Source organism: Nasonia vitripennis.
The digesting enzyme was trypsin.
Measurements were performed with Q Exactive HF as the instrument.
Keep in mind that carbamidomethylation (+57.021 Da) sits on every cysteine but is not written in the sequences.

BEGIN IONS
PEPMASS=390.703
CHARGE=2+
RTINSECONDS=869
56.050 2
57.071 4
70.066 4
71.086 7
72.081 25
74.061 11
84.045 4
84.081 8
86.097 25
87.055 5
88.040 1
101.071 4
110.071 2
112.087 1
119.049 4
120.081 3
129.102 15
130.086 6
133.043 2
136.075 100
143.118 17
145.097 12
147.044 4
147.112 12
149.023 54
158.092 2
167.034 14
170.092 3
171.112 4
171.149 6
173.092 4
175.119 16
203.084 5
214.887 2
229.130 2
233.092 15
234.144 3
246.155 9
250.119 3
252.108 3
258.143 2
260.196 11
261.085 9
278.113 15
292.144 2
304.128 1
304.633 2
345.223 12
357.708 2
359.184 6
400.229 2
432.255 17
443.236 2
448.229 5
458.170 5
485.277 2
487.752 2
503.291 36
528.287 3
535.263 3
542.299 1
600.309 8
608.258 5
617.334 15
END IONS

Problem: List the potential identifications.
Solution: YNASVAR
Probability: 99%
Close rivals: none in contention

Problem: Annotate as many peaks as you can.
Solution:
175.119 y1 +R
246.155 y2 +A
345.223 y3 +V
432.255 y4 +S
503.291 y5 +A
617.334 y6 +N
278.113 b2 +YN
158.092 y1-NH3
229.130 y2-NH3
485.277 y5-H2O
600.309 y6-NH3
261.085 b2-NH3
250.119 a2
143.118 VA-CO internal
171.112 VA internal
258.143 ASV internal
72.081 V immonium
87.055 N immonium
112.087 R-NH3 immonium
136.075 Y immonium

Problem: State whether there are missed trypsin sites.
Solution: It has none.

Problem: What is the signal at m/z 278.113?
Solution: m/z: 278.113 | Ion: b2 | Description: the first 2 residues (YN), charge 1+

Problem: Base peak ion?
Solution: m/z 136.075 is assigned as Y immonium, that is, the immonium ion of tyrosine.